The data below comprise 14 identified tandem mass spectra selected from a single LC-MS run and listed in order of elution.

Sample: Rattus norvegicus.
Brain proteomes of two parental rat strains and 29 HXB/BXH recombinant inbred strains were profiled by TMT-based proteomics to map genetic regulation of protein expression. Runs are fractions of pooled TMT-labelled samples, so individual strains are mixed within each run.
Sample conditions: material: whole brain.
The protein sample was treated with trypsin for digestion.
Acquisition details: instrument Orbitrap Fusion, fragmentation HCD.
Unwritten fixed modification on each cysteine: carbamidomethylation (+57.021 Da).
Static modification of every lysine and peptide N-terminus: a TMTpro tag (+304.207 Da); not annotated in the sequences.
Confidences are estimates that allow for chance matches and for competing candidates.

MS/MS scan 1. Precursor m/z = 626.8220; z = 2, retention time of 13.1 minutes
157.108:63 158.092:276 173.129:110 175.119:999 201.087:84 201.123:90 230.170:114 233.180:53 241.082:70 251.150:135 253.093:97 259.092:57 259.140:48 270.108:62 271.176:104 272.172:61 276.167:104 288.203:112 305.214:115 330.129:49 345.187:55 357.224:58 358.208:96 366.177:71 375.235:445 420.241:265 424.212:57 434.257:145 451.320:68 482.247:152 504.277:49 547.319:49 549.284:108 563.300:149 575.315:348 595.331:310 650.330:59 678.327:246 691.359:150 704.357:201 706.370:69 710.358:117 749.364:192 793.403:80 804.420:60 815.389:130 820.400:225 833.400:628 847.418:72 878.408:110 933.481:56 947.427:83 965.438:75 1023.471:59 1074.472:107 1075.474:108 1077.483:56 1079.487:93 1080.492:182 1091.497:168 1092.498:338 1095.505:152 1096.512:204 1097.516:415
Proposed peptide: DEEAESLR, firm
PTMs: only the fixed ones
Labelled peaks: y(1) = 175.119; y(2) = 288.203; y(3) = 375.235; y(4) = 504.277; y(5) = 575.315; y(6) = 704.357; y(7) = 833.400; b(1) = 420.241; b(2) = 549.284; b(3) = 678.327; b(4) = 749.364; b(5) = 878.408; b(6) = 965.438; y(1)-H2O = 157.108; y(1)-NH3 = 158.092; y(2)-NH3 = 271.176; y(3)-H2O = 357.224; y(3)-NH3 = 358.208; y(7)-H2O = 815.389; b(6)-H2O = 947.427; a(3) = 650.330; internal SL-CO = 173.129; internal EA = 201.087; internal SL = 201.123; internal EE-H2O = 241.082; internal EE = 259.092; internal EEA = 330.129; whole tag = 305.214

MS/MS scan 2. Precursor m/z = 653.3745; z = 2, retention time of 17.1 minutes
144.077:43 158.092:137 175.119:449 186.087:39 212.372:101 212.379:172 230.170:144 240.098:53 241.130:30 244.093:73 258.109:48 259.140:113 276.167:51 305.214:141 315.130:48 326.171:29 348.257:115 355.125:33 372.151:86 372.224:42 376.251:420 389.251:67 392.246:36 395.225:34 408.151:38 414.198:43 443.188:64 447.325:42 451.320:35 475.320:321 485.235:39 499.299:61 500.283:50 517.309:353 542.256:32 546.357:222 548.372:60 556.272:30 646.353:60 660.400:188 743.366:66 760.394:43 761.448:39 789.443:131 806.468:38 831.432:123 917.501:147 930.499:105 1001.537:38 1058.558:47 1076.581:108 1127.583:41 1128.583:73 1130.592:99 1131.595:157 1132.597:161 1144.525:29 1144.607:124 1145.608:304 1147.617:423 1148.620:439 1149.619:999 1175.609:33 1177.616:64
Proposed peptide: AVANEQLTR, firm
PTMs: only the fixed ones
Labelled peaks: y(1) = 175.119; y(2) = 276.167; y(3) = 389.251; y(4) = 517.309; y(5) = 646.353; y(6) = 760.394; y(7) = 831.432; y(8) = 930.499; b(1) = 376.251; b(2) = 475.320; b(3) = 546.357; b(4) = 660.400; b(5) = 789.443; b(6) = 917.501; y(1)-NH3 = 158.092; y(2)-NH3 = 259.140; y(3)-NH3 = 372.224; y(4)-H2O = 499.299; y(4)-NH3 = 500.283; y(6)-NH3 = 743.366; a(1) = 348.257; a(2) = 447.325; a(5) = 761.448; internal AN = 186.087; internal EQ-H2O = 240.098; internal NE = 244.093; internal EQ = 258.109; internal ANE = 315.130; internal NEQ = 372.151; internal VANE = 414.198; internal ANEQ = 443.188; internal NEQL = 485.235; whole tag = 305.214

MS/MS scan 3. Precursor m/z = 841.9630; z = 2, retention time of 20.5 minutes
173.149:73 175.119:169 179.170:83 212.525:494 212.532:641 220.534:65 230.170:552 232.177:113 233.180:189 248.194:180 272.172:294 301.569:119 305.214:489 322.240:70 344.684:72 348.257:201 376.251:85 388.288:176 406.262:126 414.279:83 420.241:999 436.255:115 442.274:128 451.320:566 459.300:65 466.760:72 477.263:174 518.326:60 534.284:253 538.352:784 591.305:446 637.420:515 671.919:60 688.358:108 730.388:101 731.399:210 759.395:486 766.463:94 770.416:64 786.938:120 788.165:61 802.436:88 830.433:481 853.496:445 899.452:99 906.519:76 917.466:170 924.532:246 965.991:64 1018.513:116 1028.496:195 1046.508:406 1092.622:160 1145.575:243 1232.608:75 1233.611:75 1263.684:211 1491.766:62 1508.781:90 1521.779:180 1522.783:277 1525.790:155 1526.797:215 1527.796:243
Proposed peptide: DGGGPAASEVSK, firm
PTMs: only the fixed ones
Labelled peaks: y(1) = 451.320; y(2) = 538.352; y(3) = 637.420; y(4) = 766.463; y(5) = 853.496; y(6) = 924.532; y(8) = 1092.622; y(11) = 1263.684; b(1) = 420.241; b(2) = 477.263; b(3) = 534.284; b(4) = 591.305; b(5) = 688.358; b(6) = 759.395; b(7) = 830.433; b(8) = 917.466; b(9) = 1046.508; b(10) = 1145.575; b(11) = 1232.608; y(6)-H2O = 906.519; b(8)-H2O = 899.452; b(9)-H2O = 1028.496; a(6) = 731.399; a(7) = 802.436; a(9) = 1018.513; whole tag = 305.214; b(11) M+1 = 1233.611

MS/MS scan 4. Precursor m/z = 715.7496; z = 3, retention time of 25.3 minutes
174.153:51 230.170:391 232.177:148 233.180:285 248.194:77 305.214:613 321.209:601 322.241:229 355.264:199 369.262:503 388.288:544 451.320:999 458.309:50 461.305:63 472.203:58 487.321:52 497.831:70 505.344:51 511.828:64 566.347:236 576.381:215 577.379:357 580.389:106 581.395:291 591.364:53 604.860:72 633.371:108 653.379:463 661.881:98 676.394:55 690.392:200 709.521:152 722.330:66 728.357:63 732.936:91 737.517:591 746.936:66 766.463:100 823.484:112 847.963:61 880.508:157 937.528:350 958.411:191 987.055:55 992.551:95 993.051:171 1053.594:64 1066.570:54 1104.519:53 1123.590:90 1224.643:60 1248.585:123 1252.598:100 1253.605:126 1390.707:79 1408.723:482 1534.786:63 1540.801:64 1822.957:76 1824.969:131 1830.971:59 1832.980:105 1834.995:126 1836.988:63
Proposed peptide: KPSTGEGGGLSDK, firm
PTMs: only the fixed ones
Labelled peaks: y(1) = 451.320; y(2) = 566.347; y(3) = 653.379; y(4) = 766.463; y(5) = 823.484; y(6) = 880.508; y(7) = 937.528; y(8) = 1066.570; y(9) = 1123.590; y(10) = 1224.643; y(12) = 1408.723; b(1) = 737.517; b(1)^2+ = 369.262; b(3)^2+ = 461.305; b(4)^2+ = 511.828; b(6)^2+ = 604.860; b(7)^2+ = 633.371; b(8)^2+ = 661.881; b(9)^2+ = 690.392; b(10)^2+ = 746.936; b(12)^2+ = 847.963; y(12)-H2O = 1390.707; a(1) = 709.521; internal PSTGE = 472.203; whole tag = 305.214

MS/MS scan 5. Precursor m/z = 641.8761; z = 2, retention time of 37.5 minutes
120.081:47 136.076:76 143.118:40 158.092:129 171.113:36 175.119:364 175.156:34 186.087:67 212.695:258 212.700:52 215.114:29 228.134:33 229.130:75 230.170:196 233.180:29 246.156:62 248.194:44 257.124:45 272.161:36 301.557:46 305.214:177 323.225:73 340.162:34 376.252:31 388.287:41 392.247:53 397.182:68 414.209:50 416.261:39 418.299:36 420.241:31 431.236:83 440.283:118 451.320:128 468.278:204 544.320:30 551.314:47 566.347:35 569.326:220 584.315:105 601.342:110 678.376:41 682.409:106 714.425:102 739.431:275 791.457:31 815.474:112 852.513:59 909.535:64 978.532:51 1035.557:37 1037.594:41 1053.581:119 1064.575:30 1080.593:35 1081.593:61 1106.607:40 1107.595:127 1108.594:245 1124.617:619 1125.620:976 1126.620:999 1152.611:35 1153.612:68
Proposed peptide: YTIGLGQAR, firm
PTMs: only the fixed ones
Labelled peaks: y(1) = 175.119; y(2) = 246.156; y(4) = 431.236; y(5) = 544.320; y(6) = 601.342; y(7) = 714.425; y(8) = 815.474; b(1) = 468.278; b(2) = 569.326; b(3) = 682.409; b(4) = 739.431; b(5) = 852.513; b(6) = 909.535; b(7) = 1037.594; y(1)-NH3 = 158.092; y(2)-NH3 = 229.130; y(4)-NH3 = 414.209; y(6)-NH3 = 584.315; b(2)-H2O = 551.314; a(1) = 440.283; internal GLG = 228.134; internal GQA = 257.124; internal TIG = 272.161; immonium Y = 136.076; whole tag = 305.214

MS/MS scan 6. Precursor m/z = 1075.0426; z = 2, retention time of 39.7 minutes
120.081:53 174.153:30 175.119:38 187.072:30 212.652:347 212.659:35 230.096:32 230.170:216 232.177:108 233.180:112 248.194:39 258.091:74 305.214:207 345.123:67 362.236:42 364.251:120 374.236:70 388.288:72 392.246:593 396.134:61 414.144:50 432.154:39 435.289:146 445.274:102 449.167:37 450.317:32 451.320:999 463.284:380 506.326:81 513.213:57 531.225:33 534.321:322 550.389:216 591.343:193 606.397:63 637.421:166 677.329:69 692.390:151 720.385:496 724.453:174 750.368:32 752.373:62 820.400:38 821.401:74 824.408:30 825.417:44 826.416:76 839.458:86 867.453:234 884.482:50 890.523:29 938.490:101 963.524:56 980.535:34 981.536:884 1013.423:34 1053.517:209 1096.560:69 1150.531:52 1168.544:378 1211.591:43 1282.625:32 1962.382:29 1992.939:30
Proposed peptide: SAAGEFADDPCSSVK, firm
PTMs: only the fixed ones
Labelled peaks: y(1) = 451.320; y(2) = 550.389; y(3) = 637.421; y(4) = 724.453; y(5) = 884.482; y(6) = 981.536; y(7) = 1096.560; y(8) = 1211.591; y(9) = 1282.625; b(1) = 392.246; b(2) = 463.284; b(3) = 534.321; b(4) = 591.343; b(5) = 720.385; b(6) = 867.453; b(7) = 938.490; b(8) = 1053.517; b(9) = 1168.544; y(6)-H2O = 963.524; b(2)-H2O = 445.274; b(9)-H2O = 1150.531; a(1) = 364.251; a(2) = 435.289; a(3) = 506.326; a(5) = 692.390; a(6) = 839.458; internal GE = 187.072; internal PC-CO = 230.096; internal PC = 258.091; internal PCS = 345.123; internal PCSS = 432.154; internal FADD = 449.167; internal PCSSV = 531.225; immonium F = 120.081; whole tag = 305.214

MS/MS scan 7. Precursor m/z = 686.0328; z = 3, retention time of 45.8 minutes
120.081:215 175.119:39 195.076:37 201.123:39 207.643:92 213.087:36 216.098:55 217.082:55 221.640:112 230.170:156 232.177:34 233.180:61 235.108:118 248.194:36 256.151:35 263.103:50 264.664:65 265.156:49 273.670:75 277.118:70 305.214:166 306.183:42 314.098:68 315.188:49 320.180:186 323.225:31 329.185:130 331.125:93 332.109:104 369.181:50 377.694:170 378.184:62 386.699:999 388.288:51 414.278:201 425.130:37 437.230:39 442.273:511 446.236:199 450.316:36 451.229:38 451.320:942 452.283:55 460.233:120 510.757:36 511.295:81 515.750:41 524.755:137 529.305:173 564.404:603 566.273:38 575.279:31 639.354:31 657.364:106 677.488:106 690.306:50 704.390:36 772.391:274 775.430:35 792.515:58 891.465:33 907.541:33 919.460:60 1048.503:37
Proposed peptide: HSQDFETDDLLK, firm
PTMs: only the fixed ones
Labelled peaks: y(1) = 451.320; y(2) = 564.404; y(3) = 677.488; y(4) = 792.515; y(5) = 907.541; b(1) = 442.273; b(1)^2+ = 221.640; b(2) = 529.305; b(2)^2+ = 265.156; b(3) = 657.364; b(3)^2+ = 329.185; b(4) = 772.391; b(4)^2+ = 386.699; b(5) = 919.460; b(5)^2+ = 460.233; b(6) = 1048.503; b(6)^2+ = 524.755; b(7)^2+ = 575.279; b(9)^2+ = 690.306; b(2)-H2O = 511.295; b(2)-H2O^2+ = 256.151; b(3)-H2O = 639.354; b(3)-H2O^2+ = 320.180; b(4)-H2O^2+ = 377.694; b(4)-NH3^2+ = 378.184; b(5)-H2O^2+ = 451.229; b(6)-H2O^2+ = 515.750; b(7)-H2O^2+ = 566.273; a(1) = 414.278; a(5) = 891.465; internal SQ = 216.098; internal TD = 217.082; internal DF-CO = 235.108; internal DF = 263.103; internal FE = 277.118; internal TDD-H2O = 314.098; internal SQD = 331.125; internal TDD = 332.109; immonium F = 120.081; whole tag = 305.214

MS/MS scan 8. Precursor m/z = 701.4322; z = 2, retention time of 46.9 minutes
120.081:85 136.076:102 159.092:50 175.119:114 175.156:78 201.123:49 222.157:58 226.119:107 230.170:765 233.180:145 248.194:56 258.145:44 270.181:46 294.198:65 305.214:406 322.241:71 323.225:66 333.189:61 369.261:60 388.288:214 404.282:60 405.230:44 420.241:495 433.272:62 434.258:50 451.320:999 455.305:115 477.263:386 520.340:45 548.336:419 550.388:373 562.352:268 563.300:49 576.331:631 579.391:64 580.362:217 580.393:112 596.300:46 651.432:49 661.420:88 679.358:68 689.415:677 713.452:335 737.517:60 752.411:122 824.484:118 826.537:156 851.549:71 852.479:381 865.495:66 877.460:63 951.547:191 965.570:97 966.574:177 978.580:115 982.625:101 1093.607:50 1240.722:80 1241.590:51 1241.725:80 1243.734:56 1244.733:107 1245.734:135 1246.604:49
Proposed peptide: DGVLYVK, firm
PTMs: only the fixed ones
Labelled peaks: y(1) = 451.320; y(2) = 550.388; y(3) = 713.452; y(4) = 826.537; y(6) = 982.625; b(1) = 420.241; b(2) = 477.263; b(3) = 576.331; b(4) = 689.415; b(5) = 852.479; b(6) = 951.547; a(3) = 548.336; a(4) = 661.420; a(5) = 824.484; internal GVL = 270.181; immonium Y = 136.076; whole tag = 305.214

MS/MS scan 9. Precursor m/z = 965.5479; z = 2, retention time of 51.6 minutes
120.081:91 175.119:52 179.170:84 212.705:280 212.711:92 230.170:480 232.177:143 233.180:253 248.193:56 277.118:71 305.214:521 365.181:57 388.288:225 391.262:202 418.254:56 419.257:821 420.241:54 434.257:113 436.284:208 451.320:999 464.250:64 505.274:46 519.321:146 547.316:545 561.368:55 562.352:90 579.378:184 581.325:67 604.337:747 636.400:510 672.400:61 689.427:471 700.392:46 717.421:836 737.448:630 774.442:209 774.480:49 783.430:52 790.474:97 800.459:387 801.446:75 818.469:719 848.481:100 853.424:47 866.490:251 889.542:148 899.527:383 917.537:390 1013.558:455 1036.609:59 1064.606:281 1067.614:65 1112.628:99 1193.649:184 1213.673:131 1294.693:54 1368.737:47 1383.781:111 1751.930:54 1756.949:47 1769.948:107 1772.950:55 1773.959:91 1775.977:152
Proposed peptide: NQGLTVFETGQK, firm
PTMs: only the fixed ones
Labelled peaks: y(1) = 451.320; y(2) = 579.378; y(3) = 636.400; y(4) = 737.448; y(5) = 866.490; y(6) = 1013.558; y(7) = 1112.628; y(8) = 1213.673; y(10) = 1383.781; b(1) = 419.257; b(2) = 547.316; b(3) = 604.337; b(4) = 717.421; b(5) = 818.469; b(6) = 917.537; b(7) = 1064.606; b(8) = 1193.649; b(9) = 1294.693; y(2)-H2O = 561.368; y(2)-NH3 = 562.352; y(5)-H2O = 848.481; b(4)-NH3 = 700.392; b(5)-H2O = 800.459; b(5)-NH3 = 801.446; b(6)-H2O = 899.527; a(1) = 391.262; a(2) = 519.321; a(4) = 689.427; a(5) = 790.474; a(6) = 889.542; a(7) = 1036.609; internal FE = 277.118; immonium F = 120.081; whole tag = 305.214

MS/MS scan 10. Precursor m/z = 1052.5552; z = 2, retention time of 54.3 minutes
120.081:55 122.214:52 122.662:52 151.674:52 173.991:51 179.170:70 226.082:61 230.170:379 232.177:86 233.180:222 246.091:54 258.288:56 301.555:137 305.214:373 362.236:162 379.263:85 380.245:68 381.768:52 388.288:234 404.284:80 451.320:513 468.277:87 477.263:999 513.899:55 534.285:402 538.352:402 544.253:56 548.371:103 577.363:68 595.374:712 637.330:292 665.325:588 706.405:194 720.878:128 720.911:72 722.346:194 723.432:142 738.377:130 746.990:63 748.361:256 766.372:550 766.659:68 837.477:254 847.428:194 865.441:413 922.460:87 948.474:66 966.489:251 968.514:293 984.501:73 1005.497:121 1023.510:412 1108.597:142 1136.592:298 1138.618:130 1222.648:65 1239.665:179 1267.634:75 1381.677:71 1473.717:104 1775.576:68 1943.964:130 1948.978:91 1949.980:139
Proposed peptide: GDGMTVTGLMNQGSK, firm
PTMs: only the fixed ones
Labelled peaks: y(1) = 451.320; y(2) = 538.352; y(3) = 595.374; y(4) = 723.432; y(5) = 837.477; y(6) = 968.514; y(8) = 1138.618; y(9) = 1239.665; b(1) = 362.236; b(2) = 477.263; b(3) = 534.285; b(4) = 665.325; b(5) = 766.372; b(6) = 865.441; b(7) = 966.489; b(8) = 1023.510; b(9) = 1136.592; b(10) = 1267.634; b(11) = 1381.677; y(3)-H2O = 577.363; y(4)-NH3 = 706.405; y(9)-NH3 = 1222.648; b(5)-H2O = 748.361; b(6)-H2O = 847.428; b(7)-H2O = 948.474; b(8)-H2O = 1005.497; a(4) = 637.330; a(5) = 738.377; a(9) = 1108.597; internal MN = 246.091; whole tag = 305.214

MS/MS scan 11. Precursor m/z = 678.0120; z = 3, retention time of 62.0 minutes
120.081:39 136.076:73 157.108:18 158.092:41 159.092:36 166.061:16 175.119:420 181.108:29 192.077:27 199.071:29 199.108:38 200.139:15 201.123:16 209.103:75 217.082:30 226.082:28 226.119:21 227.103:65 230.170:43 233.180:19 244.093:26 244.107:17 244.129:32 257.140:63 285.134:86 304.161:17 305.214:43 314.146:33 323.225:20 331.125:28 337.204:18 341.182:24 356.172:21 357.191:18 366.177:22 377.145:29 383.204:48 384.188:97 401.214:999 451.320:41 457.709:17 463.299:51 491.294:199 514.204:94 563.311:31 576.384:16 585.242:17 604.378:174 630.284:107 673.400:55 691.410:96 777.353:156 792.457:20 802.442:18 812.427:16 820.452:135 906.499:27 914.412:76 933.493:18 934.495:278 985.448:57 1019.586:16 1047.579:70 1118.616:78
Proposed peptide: WLSENIAHFGGDPER, firm
PTMs: only the fixed ones
Labelled peaks: y(1) = 175.119; y(2) = 304.161; y(3) = 401.214; y(6) = 630.284; y(7) = 777.353; y(8) = 914.412; y(8)^2+ = 457.709; y(9) = 985.448; b(1) = 491.294; b(2) = 604.378; b(3) = 691.410; b(4) = 820.452; b(5) = 934.495; b(6) = 1047.579; b(7) = 1118.616; y(1)-H2O = 157.108; y(1)-NH3 = 158.092; y(3)-H2O = 383.204; y(3)-NH3 = 384.188; b(3)-H2O = 673.400; b(4)-H2O = 802.442; a(1) = 463.299; a(2) = 576.384; a(4) = 792.457; a(5) = 906.499; a(6) = 1019.586; internal AH-CO = 181.108; internal SE-H2O = 199.071; internal PE-CO = 199.108; internal LS = 201.123; internal AH = 209.103; internal SE = 217.082; internal EN-H2O = 226.082; internal PE = 227.103; internal EN = 244.093; internal HF-CO = 257.140; internal HF = 285.134; internal SEN = 331.125; internal AHF = 356.172; internal FGGD = 377.145; immonium F = 120.081; immonium W = 159.092; whole tag = 305.214

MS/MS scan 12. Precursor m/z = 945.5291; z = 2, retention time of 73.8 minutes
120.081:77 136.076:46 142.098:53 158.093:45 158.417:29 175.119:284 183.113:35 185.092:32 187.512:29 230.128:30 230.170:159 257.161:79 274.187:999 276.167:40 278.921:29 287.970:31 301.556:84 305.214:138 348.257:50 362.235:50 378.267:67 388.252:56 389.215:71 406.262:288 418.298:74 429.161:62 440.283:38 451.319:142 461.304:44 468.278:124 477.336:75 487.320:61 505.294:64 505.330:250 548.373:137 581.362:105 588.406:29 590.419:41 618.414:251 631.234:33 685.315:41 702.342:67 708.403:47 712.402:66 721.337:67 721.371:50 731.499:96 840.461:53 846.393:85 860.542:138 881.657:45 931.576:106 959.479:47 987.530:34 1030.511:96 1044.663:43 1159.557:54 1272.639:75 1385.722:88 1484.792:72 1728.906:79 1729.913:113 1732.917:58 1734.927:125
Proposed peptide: TVLLEALGSPSEDVR, firm
PTMs: only the fixed ones
Labelled peaks: y(1) = 175.119; y(2) = 274.187; y(3) = 389.215; y(6) = 702.342; y(8) = 846.393; y(9) = 959.479; y(10) = 1030.511; y(11) = 1159.557; y(12) = 1272.639; y(13) = 1385.722; y(14) = 1484.792; b(1) = 406.262; b(2) = 505.330; b(3) = 618.414; b(4) = 731.499; b(5) = 860.542; b(6) = 931.576; b(7) = 1044.663; y(1)-NH3 = 158.093; y(2)-NH3 = 257.161; y(6)-NH3 = 685.315; b(2)-H2O = 487.320; a(1) = 378.267; a(2) = 477.336; a(3) = 590.419; internal SP = 185.092; internal PSED = 429.161; whole tag = 305.214

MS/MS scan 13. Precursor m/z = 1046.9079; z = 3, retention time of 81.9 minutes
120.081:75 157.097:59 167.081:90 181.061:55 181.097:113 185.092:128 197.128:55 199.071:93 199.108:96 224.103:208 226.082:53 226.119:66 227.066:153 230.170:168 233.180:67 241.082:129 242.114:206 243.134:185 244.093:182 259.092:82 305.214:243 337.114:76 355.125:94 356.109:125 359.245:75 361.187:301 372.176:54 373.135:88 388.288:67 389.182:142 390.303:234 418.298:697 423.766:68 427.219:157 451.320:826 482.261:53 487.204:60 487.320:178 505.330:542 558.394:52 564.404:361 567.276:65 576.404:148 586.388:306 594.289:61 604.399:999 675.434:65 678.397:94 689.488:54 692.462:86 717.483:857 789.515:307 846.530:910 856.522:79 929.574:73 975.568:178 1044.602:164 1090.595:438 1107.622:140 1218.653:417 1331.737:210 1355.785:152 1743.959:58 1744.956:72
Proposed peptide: LSVLEEDQLPSGFPTIDM[Oxidation]GPQLK, good
PTMs: oxidation on M18
Labelled peaks: y(1) = 451.320; y(2) = 564.404; y(3) = 692.462; y(4) = 789.515; b(1) = 418.298; b(2) = 505.330; b(3) = 604.399; b(4) = 717.483; b(5) = 846.530; b(6) = 975.568; b(7) = 1090.595; b(8) = 1218.653; b(9) = 1331.737; y(3)-NH3 = 675.434; y(6)-CH4SO = 929.574; y(7)-CH4SO = 1044.602; y(10)-CH4SO = 1355.785; y(14)-CH4SO = 1743.959; b(2)-H2O = 487.320; b(3)-H2O = 586.388; a(1) = 390.303; a(3) = 576.404; a(4) = 689.488; internal PS-CO = 157.097; internal PS-H2O = 167.081; internal PT-H2O = 181.097; internal PS = 185.092; internal PT = 199.108; internal PSG-H2O = 224.103; internal PQ = 226.119; internal EE-H2O = 241.082; internal PSG = 242.114; internal LE = 243.134; internal DQ = 244.093; internal EE = 259.092; internal EDQ-H2O = 355.125; internal LEE = 372.176; internal EDQ = 373.135; internal PSGF = 389.182; internal PTID = 427.219; internal LEED = 487.204; immonium F = 120.081; whole tag = 305.214; y(14)-CH4SO M+1 = 1744.956

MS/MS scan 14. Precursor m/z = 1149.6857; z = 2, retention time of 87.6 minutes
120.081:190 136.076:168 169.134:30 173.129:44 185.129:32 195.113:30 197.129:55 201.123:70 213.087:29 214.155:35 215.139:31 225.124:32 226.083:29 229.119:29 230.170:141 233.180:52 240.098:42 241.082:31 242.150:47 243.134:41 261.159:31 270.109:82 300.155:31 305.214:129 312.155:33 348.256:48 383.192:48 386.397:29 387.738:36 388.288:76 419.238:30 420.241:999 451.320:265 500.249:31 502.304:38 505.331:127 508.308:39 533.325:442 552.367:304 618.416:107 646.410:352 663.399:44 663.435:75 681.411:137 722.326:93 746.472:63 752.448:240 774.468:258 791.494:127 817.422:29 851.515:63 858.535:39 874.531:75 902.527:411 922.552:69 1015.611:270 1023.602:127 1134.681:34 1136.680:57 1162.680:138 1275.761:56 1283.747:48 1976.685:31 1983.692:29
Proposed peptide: DILQQLFITAVAETK, firm
PTMs: only the fixed ones
Labelled peaks: y(1) = 451.320; y(2) = 552.367; y(3) = 681.411; y(4) = 752.448; y(5) = 851.515; y(6) = 922.552; y(7) = 1023.602; y(8) = 1136.680; y(9) = 1283.747; b(1) = 420.241; b(2) = 533.325; b(3) = 646.410; b(4) = 774.468; b(5) = 902.527; b(6) = 1015.611; b(7) = 1162.680; b(8) = 1275.761; y(3)-H2O = 663.399; a(2) = 505.331; a(3) = 618.416; a(4) = 746.472; a(5) = 874.531; a(7) = 1134.681; internal IT-H2O = 197.129; internal LQ-CO = 214.155; internal IT = 215.139; internal LQ = 242.150; internal LF = 261.159; internal VAE = 300.155; internal QLFI = 502.304; immonium F = 120.081; whole tag = 305.214